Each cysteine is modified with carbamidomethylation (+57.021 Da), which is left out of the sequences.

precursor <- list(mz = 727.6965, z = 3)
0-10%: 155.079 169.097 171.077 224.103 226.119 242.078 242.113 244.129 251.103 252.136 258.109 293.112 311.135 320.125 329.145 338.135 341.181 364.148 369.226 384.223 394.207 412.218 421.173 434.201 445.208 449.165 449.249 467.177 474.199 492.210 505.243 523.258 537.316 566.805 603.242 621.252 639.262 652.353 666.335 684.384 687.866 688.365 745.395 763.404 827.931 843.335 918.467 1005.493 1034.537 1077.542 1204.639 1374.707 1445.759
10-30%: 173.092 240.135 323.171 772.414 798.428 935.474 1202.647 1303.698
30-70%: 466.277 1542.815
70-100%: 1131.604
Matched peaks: b2-H2O 155.079 | int. PA 169.097 | b2 173.092 | int. AAT-H2O 226.119 | int. PAA 240.135 | b3-H2O 242.113 | int. AAT 244.129 | int. SY 251.103 | int. YE 293.112 | int. SSY-H2O 320.125 | b4-H2O 329.145 | int. SSY 338.135 | int. PAAT 341.181 | y3 369.226 | int. PAATA 412.218 | y4-NH3 449.249 | y4 466.277 | int. SSYE 467.177 | b5-H2O 492.210 | y5 537.316 | b6-H2O 621.252 | b6 639.262 | y12 2+ 652.353 | int. PVHNFA 666.335 | y6 684.384 | y13 2+ 687.866 | y15-NH3 2+ 763.404 | y7 798.428 | y16-NH3 2+ 827.931 | y8-NH3 918.467 | y8 935.474 | y9 1034.537 | y10 1131.604 | y11 1202.647 | y12 1303.698 | y13 1374.707 | y14 1445.759 | y15 1542.815
Call: ATSSYEPAATAPVHNFAPPPR (99%)
Mods: none; Theoretical neutral mass: 2180.0651 Da; Protein match: Protein transport protein sec16 (SMACR_02664, A0A8S9A4I7); Organism: Sordaria macrospora; Residues the ladder does not order: A1-T2, S3-E6, P19-R21

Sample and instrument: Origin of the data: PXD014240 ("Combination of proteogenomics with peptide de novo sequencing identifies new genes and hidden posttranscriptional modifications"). Organism: Sordaria macrospora. Sample details: strain: R19027 (wild type); genotype: wild type; genome: PRJNA391581; material: mycelium; time: 7 days; medium: BMM liquid medium; method: trypsin digestion, pH 8. The peptides come from proteins digested with trypsin.